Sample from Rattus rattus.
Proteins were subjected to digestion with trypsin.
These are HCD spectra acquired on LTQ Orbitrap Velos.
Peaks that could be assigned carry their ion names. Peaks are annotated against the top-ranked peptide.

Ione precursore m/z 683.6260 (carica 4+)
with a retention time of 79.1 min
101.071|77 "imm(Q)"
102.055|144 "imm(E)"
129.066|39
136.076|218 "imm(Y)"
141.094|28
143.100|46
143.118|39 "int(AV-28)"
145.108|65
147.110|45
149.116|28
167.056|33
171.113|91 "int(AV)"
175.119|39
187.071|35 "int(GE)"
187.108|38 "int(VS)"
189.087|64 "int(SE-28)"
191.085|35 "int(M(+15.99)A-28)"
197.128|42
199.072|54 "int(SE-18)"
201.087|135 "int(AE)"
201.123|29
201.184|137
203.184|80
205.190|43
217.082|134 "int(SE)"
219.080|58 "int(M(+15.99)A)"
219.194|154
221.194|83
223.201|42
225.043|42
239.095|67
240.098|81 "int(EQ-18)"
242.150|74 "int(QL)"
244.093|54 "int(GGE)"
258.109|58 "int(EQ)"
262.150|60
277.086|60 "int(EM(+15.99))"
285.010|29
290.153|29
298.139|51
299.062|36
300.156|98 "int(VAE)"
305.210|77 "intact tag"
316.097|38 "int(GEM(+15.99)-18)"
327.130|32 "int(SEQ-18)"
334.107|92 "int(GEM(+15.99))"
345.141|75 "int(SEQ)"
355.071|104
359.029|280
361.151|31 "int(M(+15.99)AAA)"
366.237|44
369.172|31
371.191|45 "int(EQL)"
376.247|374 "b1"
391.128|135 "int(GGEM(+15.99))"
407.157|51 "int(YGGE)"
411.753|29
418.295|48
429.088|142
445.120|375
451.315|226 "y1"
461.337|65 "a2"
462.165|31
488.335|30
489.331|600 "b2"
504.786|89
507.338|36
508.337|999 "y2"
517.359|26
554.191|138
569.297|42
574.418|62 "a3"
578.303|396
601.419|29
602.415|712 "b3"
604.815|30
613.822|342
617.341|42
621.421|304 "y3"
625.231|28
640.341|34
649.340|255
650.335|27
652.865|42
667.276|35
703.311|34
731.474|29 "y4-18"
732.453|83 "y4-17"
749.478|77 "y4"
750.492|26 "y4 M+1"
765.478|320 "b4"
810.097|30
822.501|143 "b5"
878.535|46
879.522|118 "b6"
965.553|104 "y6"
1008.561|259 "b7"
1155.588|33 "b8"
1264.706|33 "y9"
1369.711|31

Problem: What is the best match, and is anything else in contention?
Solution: (+304.21)-ALIYGGEM(+15.99)AAAVAEVSEQLGK(+304.21)
Confidence: almost certain, 99%
Not ruled out: none